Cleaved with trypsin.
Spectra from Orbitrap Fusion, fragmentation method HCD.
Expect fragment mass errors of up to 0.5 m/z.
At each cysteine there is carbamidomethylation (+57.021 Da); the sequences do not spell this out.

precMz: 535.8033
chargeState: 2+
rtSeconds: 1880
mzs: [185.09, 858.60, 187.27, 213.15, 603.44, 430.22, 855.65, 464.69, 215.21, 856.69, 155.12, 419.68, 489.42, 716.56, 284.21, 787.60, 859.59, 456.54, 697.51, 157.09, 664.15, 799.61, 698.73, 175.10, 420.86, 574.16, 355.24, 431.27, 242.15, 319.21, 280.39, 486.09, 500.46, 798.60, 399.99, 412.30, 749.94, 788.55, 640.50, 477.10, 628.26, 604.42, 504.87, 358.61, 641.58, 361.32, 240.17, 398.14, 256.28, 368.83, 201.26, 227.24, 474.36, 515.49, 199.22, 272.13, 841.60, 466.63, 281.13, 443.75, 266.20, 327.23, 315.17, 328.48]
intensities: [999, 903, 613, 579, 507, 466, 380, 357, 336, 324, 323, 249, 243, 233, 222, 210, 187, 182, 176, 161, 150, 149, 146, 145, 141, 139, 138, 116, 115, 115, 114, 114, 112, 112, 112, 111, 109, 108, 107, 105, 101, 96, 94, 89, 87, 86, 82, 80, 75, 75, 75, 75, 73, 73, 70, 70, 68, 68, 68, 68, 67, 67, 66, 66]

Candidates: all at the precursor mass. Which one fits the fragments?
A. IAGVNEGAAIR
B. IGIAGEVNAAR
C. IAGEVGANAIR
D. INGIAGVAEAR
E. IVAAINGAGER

Which one? E, IVAAINGAGER.

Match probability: 0.99
Assigned peaks: a2 (185.09), y9 (858.60), b2 (213.15), y6 (603.44), y9 2+ (430.22), y5 (489.42), y7 (716.56), b3 (284.21), y8 (787.60), y9 isotope (859.59), y1 (175.10), b4 (355.24), y8 isotope (788.55), y6 isotope (604.42), y3 (361.32), a3 (256.28), y9-NH3 (841.60), b3-H2O (266.20), a4 (327.23)